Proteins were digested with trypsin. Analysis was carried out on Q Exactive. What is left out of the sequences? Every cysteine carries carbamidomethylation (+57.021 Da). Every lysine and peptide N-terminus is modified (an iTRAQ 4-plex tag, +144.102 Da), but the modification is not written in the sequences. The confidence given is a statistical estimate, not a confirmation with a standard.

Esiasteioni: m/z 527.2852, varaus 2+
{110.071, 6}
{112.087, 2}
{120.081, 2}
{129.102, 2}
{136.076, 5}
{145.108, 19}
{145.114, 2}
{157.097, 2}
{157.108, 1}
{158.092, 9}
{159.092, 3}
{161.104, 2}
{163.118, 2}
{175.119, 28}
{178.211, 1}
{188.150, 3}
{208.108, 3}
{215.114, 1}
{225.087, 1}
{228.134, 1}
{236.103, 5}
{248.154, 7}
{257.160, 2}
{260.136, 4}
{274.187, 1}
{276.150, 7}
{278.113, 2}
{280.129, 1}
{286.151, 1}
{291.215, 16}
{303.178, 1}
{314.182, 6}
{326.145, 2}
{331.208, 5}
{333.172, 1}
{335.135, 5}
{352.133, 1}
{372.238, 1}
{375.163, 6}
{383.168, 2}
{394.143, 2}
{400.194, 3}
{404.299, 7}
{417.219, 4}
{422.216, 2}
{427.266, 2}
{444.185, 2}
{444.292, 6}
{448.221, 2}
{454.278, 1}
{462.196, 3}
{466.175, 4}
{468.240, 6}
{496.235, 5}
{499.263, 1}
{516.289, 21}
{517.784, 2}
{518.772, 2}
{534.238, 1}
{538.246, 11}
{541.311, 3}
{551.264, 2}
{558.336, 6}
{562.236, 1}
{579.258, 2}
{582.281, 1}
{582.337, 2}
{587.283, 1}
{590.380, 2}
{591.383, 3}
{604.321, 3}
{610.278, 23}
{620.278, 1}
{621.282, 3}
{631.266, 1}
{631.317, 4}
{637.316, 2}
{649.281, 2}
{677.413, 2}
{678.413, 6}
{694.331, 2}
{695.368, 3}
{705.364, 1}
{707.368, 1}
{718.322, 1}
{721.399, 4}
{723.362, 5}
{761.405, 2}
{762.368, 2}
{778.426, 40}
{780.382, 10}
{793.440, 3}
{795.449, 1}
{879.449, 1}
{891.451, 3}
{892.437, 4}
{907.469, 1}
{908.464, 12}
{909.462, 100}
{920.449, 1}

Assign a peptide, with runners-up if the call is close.
1. MGYNIGVR - 0.99

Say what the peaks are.
778.426 y(7); 175.119 y(1); 610.278 b(4); 145.108 intact tag; 780.382 b(6); 158.092 y(1)-17; 248.154 a(1); 276.150 b(1); 468.240 a(3); 314.182 y(3)-17; 558.336 y(5); 444.292 y(4); 331.208 y(3); 496.235 b(3); 136.076 imm(Y); 335.135 int GYN; 723.362 b(5); 721.399 y(6); 541.311 y(5)-17; 695.368 a(5); 427.266 y(4)-17; 257.160 y(2)-17; 112.087 imm(R-17); 762.368 b(6)-18; 518.772 parent-17^2; 448.221 int GYNI; 582.281 a(4); 157.108 y(1)-18; 879.449 b(7); 333.172 b(2); 274.187 y(2)

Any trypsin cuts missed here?
None were missed.

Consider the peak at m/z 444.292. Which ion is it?
The ion at m/z 444.292 is y(4), corresponding to the last 4 residues (IGVR), charge 1+.

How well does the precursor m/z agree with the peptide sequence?
theoretical_mz=527.2852; error=0.0 ppm.